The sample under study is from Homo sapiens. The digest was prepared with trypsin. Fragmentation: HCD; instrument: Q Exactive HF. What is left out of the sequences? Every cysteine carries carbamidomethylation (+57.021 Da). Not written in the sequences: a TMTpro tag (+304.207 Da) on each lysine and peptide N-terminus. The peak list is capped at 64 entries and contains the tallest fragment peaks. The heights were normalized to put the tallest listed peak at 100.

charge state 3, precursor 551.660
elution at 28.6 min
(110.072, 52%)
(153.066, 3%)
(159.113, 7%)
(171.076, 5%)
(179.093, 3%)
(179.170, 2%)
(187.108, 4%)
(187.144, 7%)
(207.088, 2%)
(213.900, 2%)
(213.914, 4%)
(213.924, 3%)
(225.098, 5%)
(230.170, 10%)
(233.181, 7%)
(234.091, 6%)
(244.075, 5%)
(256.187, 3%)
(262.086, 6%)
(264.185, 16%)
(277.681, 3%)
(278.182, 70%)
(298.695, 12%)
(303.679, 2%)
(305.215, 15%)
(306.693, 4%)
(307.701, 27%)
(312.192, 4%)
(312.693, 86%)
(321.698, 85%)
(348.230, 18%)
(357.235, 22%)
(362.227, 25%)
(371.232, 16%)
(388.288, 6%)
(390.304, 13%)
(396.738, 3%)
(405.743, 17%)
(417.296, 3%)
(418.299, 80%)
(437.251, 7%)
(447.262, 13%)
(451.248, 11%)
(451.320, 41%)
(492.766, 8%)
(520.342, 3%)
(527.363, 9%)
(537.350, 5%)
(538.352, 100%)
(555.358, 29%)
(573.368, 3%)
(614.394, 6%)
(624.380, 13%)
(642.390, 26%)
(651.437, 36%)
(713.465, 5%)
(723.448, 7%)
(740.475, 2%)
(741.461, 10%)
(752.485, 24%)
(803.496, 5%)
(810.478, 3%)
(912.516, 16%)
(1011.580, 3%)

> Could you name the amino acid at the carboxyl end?
Residue: lysine (K).

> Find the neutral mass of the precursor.
Mass (neutral) 1651.958 Da, computed as (m/z − 1.00728) × 3.

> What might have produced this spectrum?
1. LHSVCTLSK [high, 99%]

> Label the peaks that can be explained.
110.072 [imm(H)], 159.113 [int. SV-CO], 187.108 [int. SV], 207.088 [int. HS-H2O], 225.098 [int. HS], 234.091 [int. CT-CO], 244.075 [int. CT-H2O], 262.086 [int. CT], 278.182 [b2^2], 305.215 [whole tag], 312.693 [b3-H2O^2], 321.698 [b3^2], 362.227 [b4-H2O^2], 371.232 [b4^2], 390.304 [a1], 418.299 [b1], 451.248 [b5^2], 451.320 [y1], 492.766 [b6-H2O^2], 520.342 [y2-H2O], 527.363 [a2], 537.350 [b2-H2O], 538.352 [y2], 555.358 [b2], 614.394 [a3], 624.380 [b3-H2O], 642.390 [b3], 651.437 [y3], 713.465 [a4], 723.448 [b4-H2O], 741.461 [b4], 752.485 [y4], 912.516 [y5], 1011.580 [y6]

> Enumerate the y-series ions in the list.
y1, y2, y3, y4, y5 and y6.

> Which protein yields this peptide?
Uridine 5'-monophosphate synthase (UMPS, P11172), residues 170 to 178.

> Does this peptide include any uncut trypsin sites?
None were missed.